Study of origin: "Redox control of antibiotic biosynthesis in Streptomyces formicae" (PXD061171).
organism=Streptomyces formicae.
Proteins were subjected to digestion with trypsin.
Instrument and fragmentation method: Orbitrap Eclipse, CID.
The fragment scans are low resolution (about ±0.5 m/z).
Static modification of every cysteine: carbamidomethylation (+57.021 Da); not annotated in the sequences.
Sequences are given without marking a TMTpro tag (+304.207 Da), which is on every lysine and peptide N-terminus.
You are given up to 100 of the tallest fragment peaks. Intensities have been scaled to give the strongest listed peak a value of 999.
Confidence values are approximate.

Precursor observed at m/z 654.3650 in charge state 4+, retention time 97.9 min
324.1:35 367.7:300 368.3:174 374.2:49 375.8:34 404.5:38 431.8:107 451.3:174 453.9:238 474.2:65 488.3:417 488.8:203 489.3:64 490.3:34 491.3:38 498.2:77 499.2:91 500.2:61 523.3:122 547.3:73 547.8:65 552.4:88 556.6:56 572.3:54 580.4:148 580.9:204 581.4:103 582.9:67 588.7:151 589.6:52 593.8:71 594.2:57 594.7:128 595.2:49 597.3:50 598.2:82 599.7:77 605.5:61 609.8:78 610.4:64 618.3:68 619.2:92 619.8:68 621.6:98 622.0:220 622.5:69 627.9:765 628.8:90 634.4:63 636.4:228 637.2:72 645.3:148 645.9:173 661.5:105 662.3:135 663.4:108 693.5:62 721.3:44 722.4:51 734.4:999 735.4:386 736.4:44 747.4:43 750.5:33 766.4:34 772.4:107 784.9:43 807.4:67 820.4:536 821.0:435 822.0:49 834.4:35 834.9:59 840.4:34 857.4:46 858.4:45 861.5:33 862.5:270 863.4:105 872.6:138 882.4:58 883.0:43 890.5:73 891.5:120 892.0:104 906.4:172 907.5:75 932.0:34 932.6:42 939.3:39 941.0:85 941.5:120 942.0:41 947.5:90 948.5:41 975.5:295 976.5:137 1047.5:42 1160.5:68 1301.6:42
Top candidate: SELLDLPTGAPIGVGGVPFESVR (confidence 99%)
Modified residues: only the fixed ones
Formula: C112[13C]7H193N27[15N]2O36
Calculated mass: 2613.4339 Da
Mass error: -1.1 ppm
Backbone bonds with an ion: 11 of 22
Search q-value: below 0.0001
Protein match: PAS domain-containing protein (KY5_6797, A0A291QK52)
Position in protein: 605-627
Measured neutral mass: 2613.431 Da
Explained peaks:
y6+	734.4
y6++	367.7
y8+	890.5
y9+	947.5
y11++	552.4
y17++	820.4
y21++	1047.5
b3+	634.4
b4+	747.4
b5+	862.5
b6+	975.5
b6++	488.3
b10+	1301.6
b16++	891.5
b17++	941.5
y5-H2O+	619.2
y8-H2O+	872.6
y6+ isotope	735.4
b5+ isotope	863.4
y9+ isotope	948.5
b6+ isotope	976.5